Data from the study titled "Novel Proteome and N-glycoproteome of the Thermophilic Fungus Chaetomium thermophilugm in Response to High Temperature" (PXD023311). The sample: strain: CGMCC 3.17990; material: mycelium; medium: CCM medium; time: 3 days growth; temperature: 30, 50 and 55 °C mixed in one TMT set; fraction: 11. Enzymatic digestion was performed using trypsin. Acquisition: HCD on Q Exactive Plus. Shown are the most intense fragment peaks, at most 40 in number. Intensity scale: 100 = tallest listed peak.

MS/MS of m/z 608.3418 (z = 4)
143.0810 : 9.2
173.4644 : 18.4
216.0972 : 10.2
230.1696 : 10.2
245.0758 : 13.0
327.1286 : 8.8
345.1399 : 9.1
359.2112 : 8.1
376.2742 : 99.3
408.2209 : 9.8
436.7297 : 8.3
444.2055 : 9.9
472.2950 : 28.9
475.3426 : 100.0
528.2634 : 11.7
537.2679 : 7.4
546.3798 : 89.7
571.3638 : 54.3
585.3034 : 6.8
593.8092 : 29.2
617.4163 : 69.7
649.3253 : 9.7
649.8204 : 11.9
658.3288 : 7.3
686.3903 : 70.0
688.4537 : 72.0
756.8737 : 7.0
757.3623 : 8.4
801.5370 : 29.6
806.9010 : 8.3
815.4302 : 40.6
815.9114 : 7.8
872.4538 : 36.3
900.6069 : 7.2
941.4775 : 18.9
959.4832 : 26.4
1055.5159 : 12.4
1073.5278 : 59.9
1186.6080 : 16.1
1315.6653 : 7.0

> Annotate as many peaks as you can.
y1 at 376.2742 | y2 at 475.3426 | y3 at 546.3798 | y4 at 617.4163 | y5 at 688.4537 | y6 at 801.5370 | y7 at 900.6069 | b1 at 359.2112 | b2 at 472.2950 | b3 at 571.3638 | b4 at 686.3903 | b5 at 815.4302 | b6 at 872.4538 | b7 at 959.4832 | b8 at 1073.5278 | b9 at 1186.6080 | b10 at 1315.6653 | b7-H2O at 941.4775 | b8-H2O at 1055.5159 | AA internal at 143.0810 | SQ internal at 216.0972 | DE internal at 245.0758 | ESQ-H2O internal at 327.1286 | ESQ internal at 345.1399 | SNIE internal at 444.2055 | whole tag at 230.1696

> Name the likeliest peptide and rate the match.
[+229.1629]-ELVDEGSNIESQVLAAAVK[+229.1629] [0.99]

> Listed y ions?
y1, y2, y3, y4, y5, y6 and y7.

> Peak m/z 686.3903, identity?
m/z 686.3903 is labelled b4, which refers to the first 4 residues (ELVD), charge 1+.